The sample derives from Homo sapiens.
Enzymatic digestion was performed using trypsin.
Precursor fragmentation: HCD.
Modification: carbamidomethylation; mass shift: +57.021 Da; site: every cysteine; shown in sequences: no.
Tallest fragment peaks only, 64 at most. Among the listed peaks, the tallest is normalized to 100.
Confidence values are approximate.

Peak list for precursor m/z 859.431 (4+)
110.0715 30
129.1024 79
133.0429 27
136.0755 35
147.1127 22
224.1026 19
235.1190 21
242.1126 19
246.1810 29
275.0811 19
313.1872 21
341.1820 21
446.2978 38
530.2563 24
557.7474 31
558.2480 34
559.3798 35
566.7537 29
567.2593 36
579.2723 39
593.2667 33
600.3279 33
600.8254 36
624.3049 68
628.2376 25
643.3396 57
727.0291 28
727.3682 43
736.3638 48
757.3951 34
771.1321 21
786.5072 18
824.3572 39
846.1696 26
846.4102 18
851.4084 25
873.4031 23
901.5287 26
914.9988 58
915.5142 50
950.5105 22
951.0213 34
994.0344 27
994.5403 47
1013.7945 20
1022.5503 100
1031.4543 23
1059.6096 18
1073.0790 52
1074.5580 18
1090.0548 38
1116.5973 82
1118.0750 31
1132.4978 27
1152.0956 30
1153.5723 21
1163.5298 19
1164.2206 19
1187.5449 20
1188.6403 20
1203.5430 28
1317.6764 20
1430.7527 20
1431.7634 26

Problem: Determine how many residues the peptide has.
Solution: It has 34 residues.

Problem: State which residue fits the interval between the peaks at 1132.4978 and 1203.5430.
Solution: The match is alanine (A): gap 71.0452, residue mass 71.0371.

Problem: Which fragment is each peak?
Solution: 129.1024 (y1-18); 133.0429 (Imm-C(cam)); 147.1127 (y1); 246.1810 (y2); 275.0811 (int(NC)); 313.1872 (int(QAL)); 446.2978 (y4); 530.2563 (b5); 557.7474 (b11-18(2+)); 558.2480 (b11-17(2+)); 559.3798 (y5); 566.7537 (b11(2+)); 567.2593 (b11(2+)+i); 593.2667 (b12-18(2+)); 643.3396 (b6); 757.3951 (b7); 786.5072 (y7); 901.5287 (y8); 914.9988 (y17(2+)); 950.5105 (y18(2+)); 994.0344 (y19(2+)); 994.5403 (y19(2+)+i); 1022.5503 (y20(2+)); 1031.4543 (b10); 1059.6096 (y10); 1073.0790 (y21(2+)); 1116.5973 (y22(2+)); 1132.4978 (b11); 1152.0956 (y23(2+)); 1188.6403 (y11); 1203.5430 (b12); 1317.6764 (y12); 1430.7527 (y13); 1431.7634 (y13+i)

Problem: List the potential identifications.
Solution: KSDQALNCGGTASTGSAGNVKLEESADNILSIVK
How sure: confident, 99%

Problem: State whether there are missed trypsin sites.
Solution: Cleavage was missed after K1 and K21, for a total of 2.